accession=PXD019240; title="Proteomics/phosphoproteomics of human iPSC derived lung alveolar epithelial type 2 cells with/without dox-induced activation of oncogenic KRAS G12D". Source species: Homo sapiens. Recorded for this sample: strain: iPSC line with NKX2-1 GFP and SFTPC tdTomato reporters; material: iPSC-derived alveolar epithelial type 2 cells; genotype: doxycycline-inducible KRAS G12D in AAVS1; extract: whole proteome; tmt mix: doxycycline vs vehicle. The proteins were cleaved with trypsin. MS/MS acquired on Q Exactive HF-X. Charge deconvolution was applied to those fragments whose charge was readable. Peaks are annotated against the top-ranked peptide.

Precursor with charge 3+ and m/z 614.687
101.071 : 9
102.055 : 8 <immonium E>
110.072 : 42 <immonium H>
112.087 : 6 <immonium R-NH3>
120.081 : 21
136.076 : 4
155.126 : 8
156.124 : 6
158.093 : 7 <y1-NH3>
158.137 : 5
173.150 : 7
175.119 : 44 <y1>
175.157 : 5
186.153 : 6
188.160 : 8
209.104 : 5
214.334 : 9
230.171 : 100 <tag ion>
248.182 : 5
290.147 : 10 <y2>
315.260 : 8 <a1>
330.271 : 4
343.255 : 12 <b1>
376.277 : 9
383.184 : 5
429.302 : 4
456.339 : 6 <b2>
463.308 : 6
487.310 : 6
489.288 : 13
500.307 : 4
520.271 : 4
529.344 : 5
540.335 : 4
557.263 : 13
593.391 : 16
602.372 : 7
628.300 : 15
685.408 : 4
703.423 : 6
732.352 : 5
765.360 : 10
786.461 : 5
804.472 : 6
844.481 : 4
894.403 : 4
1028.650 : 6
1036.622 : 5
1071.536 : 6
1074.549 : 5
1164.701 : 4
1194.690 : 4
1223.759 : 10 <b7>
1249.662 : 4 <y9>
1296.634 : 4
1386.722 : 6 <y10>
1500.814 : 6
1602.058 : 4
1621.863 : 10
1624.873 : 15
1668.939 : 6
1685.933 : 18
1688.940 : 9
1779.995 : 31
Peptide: (+229.16)-ILHSK(+229.16)GELSEDR (0.99)
Mods: a TMT 6/10/11-plex tag on the N-terminus and a TMT 6/10/11-plex tag on K5
Monoisotopic mass: 1841.0413 Da
Backbone bonds with an ion: 6 of 11
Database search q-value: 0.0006
Organism: Homo sapiens
Residues whose order the peaks leave open: S4-E7, L8-E10